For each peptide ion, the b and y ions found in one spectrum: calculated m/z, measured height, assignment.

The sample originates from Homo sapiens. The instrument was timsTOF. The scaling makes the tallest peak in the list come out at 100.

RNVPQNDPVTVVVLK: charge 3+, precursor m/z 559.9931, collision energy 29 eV
298.169 71 b5++
359.265 33 y3
370.220 98 b3
412.704 46 b7++
427.789 76 y8++
458.334 59 y4
461.230 68 b8++
467.272 50 b4
485.303 60 y9++
557.402 68 y5
595.331 35 b5
658.450 100 y6
709.374 53 b6
757.518 34 y7
824.401 77 b7
854.571 57 y8
969.598 19 y9
1020.522 50 b9
1083.641 30 y10

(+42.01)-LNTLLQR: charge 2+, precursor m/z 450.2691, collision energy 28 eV
270.145 16 b2
303.178 26 y2
371.193 14 b3
416.262 74 y3
484.277 12 b4
529.346 86 y4
630.393 100 y5
744.436 85 y6

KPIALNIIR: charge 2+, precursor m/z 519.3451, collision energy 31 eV
226.155 9 b2
288.203 9 y2
339.239 23 b3
401.287 11 y3
410.276 18 b4
515.330 22 y4
523.360 18 b5
628.414 49 y5
637.403 7 b6
699.451 90 y6
750.487 16 b7
812.535 55 y7
863.571 10 b8
909.588 100 y8

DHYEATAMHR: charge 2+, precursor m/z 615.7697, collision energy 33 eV
253.093 58 b2
312.178 9 y2
416.156 100 b3
443.218 33 y3
514.255 36 y4
545.199 44 b4
615.303 71 y5
616.236 12 b5
686.340 33 y6
717.284 16 b6
788.321 26 b7
815.383 83 y7
919.361 17 b8
978.446 100 y8
1056.420 9 b9